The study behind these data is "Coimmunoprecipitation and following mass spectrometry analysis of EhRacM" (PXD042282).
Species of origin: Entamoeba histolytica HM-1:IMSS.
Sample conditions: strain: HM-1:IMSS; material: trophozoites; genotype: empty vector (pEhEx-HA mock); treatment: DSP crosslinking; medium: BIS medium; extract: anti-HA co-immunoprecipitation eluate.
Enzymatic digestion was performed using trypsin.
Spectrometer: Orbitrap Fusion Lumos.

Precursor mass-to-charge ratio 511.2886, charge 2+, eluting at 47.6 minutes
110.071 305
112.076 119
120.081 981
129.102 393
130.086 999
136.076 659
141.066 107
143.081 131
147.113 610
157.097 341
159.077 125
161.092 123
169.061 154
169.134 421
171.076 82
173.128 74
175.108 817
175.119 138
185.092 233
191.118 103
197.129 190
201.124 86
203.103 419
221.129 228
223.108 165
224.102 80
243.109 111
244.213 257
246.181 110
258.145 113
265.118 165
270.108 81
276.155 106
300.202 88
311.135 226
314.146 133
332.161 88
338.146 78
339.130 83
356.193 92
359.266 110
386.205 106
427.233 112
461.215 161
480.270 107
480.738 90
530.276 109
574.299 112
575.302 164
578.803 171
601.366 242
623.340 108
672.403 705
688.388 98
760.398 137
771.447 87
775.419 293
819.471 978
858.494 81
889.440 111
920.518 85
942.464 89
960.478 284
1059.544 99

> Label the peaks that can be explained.
130.09	y1-NH3
120.08	imm(F)
819.47	y7
175.11	a2
672.40	y6
147.11	y1
203.10	b2
129.10	y1-H2O
601.37	y5
185.09	b2-H2O
461.22	internal-FANQ
314.15	internal-ANQ
427.23	internal-ANQL
243.11	internal-NQ
246.18	y2
359.27	y3
356.19	internal-NQL
332.16	b3-H2O
920.52	y8

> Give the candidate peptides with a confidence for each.
TTFANQLVK
Conf.: 0.99
Likely interfering peptide: EGTSPVAEHISFEK, 3+, precursor 510.92. Ions: y2 276.16, y5 623.34, y6 760.40, y7 889.44, y8 960.48, y9 1059.54